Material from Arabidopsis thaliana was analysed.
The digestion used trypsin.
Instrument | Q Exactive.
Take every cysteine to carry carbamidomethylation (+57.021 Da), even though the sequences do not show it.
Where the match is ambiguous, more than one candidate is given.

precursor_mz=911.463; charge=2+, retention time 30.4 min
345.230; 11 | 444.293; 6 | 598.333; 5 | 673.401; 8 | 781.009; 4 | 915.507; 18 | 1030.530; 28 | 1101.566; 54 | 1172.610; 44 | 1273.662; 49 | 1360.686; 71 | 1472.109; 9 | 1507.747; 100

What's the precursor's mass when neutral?
It is 1820.911 Da, since (m/z − 1.00728) × 2 gives that value.

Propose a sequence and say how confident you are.
SQVFSTAADNQTQVGIR (secure)

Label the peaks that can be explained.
{"y(3)": 345.23, "y(4)": 444.29, "y(6)": 673.40, "y(8)": 915.51, "y(9)": 1030.53, "y(10)": 1101.57, "y(11)": 1172.61, "y(12)": 1273.66, "y(13)": 1360.69, "y(14)": 1507.75}

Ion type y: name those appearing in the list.
y3, y4, y6, y8, y9, y10, y11, y12, y13 and y14.

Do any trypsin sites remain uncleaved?
Zero missed sites.

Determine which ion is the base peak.
The identity of the m/z 1507.747 peak is y(14): the last 14 residues (FSTAADNQTQVGIR), charge 1+.